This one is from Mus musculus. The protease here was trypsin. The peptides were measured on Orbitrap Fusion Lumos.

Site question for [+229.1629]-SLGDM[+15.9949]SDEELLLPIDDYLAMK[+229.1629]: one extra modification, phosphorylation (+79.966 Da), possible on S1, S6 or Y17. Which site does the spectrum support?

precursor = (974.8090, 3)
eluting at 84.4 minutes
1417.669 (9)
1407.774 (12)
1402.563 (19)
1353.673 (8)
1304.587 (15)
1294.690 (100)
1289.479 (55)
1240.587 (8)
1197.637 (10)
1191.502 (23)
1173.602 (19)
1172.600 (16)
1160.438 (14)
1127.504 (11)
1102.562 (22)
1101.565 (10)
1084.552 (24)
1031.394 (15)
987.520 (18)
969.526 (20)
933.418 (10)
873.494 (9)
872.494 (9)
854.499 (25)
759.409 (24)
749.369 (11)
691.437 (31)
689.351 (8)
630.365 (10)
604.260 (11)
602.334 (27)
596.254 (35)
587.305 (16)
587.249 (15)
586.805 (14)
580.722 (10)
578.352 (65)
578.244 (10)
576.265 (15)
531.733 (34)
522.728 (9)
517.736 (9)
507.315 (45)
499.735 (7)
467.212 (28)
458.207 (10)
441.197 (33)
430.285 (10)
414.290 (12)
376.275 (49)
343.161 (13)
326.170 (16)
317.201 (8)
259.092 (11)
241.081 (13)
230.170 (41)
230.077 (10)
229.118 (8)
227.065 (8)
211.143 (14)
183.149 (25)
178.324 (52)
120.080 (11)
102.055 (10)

Site assignment: S6 ([+229.1629]-SLGDM[+15.9949]S[+79.9663]DEELLLPIDDYLAMK[+229.1629]). b2 at 430.285, b4 at 602.334 and b5 at 749.369 will fit S6 but will not fit S1. Ion(s) y5 at 854.499, b9 at 1289.479 and y9 at 1294.690: match for S6, no match for Y17.

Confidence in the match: secure, 99%
Peak annotations:
y1	376.275
y2	507.315
y3	578.352
y4	691.437
y5	854.499
y6	969.526
y7	1084.552
y8	1197.637
y9	1294.690
y10	1407.774
b1	317.201
b2	430.285
b4	602.334
b5	749.369
b7	1031.394
b8	1160.438
b9	1289.479
b10	1402.563
b7-H3PO4	933.418
b9-H3PO4	1191.502
b10-H3PO4	1304.587
b11-H3PO4	1417.669
int LP-CO	183.149
int LP	211.143
int ID	229.118
int EE-H2O	241.081
int EE	259.092
int PID	326.170
int PIDD	441.197
int PIDDY	604.260
immonium E	102.055
whole tag	230.170